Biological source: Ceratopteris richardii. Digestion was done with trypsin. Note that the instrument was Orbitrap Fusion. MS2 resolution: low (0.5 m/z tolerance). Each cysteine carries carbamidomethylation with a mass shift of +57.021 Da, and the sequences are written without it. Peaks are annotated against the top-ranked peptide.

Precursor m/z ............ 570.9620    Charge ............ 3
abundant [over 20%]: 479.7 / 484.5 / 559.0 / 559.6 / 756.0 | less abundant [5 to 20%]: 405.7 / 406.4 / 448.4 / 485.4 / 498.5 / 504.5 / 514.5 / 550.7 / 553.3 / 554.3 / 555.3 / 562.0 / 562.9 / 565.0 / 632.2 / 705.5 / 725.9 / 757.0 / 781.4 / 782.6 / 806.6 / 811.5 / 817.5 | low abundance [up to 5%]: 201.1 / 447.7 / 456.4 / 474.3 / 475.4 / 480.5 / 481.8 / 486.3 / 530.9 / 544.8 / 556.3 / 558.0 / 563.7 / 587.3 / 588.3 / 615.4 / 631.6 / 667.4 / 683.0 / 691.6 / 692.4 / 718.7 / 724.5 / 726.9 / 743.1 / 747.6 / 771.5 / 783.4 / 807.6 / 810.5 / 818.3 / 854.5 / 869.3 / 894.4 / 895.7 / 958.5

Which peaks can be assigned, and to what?
474.3	y4
550.7	y10²⁺
705.5	y12²⁺ +FY
756.0	y13²⁺ +T
806.6	y14²⁺ +T
201.1	b2 +VT
553.3	y5-H2O
554.3	y5-NH3
562.0	b10-H2O²⁺

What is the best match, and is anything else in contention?
VTTFYEVDGKPIGER (0.98)

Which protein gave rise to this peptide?
Beta-glucosidase (KP509_11G082200, A0A8T2TRM4), residues 360 to 374.